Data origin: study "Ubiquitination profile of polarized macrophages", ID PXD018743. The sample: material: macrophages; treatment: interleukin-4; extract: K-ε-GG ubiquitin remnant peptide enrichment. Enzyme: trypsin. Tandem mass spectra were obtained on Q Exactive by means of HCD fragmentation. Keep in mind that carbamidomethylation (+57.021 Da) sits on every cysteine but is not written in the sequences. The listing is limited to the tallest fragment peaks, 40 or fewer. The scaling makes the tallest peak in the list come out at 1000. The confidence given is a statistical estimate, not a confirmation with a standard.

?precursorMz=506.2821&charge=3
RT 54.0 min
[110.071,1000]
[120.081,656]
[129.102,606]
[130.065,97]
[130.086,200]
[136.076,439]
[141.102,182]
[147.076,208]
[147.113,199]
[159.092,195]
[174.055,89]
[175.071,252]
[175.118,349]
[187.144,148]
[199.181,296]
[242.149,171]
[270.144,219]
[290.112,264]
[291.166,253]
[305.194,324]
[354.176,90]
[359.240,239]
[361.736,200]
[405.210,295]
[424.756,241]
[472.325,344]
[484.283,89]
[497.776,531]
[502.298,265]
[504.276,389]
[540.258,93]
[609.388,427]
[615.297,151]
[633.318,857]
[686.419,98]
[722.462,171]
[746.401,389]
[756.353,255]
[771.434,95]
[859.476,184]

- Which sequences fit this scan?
    SSLQK(gg)LLEVNGSK, 0.99

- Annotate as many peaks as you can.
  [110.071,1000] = n/a
[120.081,656] = n/a
[129.102,606] = y1-H2O
[130.065,97] = n/a
[130.086,200] = y1-NH3
[136.076,439] = n/a
[141.102,182] = n/a
[147.076,208] = a2
[147.113,199] = y1
[159.092,195] = n/a
[174.055,89] = n/a
[175.071,252] = b2
[175.118,349] = n/a
[187.144,148] = n/a
[199.181,296] = n/a
[242.149,171] = n/a
[270.144,219] = b3-H2O
[290.112,264] = n/a
[291.166,253] = y3
[305.194,324] = n/a
[354.176,90] = n/a
[359.240,239] = n/a
[361.736,200] = n/a
[405.210,295] = y4
[424.756,241] = n/a
[472.325,344] = n/a
[484.283,89] = int LQK(gg)
[497.776,531] = n/a
[502.298,265] = n/a
[504.276,389] = y5
[540.258,93] = n/a
[609.388,427] = n/a
[615.297,151] = n/a
[633.318,857] = y6
[686.419,98] = n/a
[722.462,171] = n/a
[746.401,389] = y7
[756.353,255] = n/a
[771.434,95] = b6
[859.476,184] = n/a

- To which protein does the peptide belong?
  Phosphatidylinositol-3,5-bisphosphate 3-phosphatase MTMR6 (Mtmr6, Q8VE11), residues 279 to 291.